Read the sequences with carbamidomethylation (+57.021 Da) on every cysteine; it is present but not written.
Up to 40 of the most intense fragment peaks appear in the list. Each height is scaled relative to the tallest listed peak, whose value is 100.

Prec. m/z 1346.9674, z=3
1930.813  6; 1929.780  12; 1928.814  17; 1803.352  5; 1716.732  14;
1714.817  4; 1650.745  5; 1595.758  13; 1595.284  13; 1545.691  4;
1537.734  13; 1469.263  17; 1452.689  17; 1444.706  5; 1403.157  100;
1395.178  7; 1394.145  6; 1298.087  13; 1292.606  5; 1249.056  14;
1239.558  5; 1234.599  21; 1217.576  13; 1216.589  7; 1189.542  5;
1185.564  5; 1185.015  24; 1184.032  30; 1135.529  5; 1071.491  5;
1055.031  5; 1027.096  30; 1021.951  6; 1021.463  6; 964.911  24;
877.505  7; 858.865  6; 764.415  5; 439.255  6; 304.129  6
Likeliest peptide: YASICQQNGLVPIVEPEVLPDGDHDLEHCQYVSEK
Probability: 0.90
Next best: none close
Modified residues: only the fixed ones
Elemental formula: C175H268N46O60S2
Calculated mass: 4037.8775 Da
Share of listed intensity explained: 62%
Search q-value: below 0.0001
Assigned peaks:
b3-H2O 304.129
int(PIVE) 439.255
y14++ 858.865
y16++ 964.911
y17++ 1021.463
b10 1135.529
y20++ 1184.032
b11-H2O 1216.589
b11-NH3 1217.576
b11 1234.599
y21-H2O++ 1239.558
y10 1292.606
y22++ 1298.087
y24-H2O++ 1394.145
y24++ 1403.157
b13 1444.706
y25++ 1452.689
y27++ 1537.734
y14 1716.732
y16 1928.814

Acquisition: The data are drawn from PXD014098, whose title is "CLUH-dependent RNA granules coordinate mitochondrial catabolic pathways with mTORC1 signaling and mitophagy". Sample source (organism): Mus musculus. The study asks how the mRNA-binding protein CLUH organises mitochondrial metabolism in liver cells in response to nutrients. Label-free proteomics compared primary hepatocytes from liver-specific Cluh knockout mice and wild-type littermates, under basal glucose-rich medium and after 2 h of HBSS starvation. Proteins were proteolysed with trypsin. Note that the data were acquired on Q Exactive with HCD fragmentation.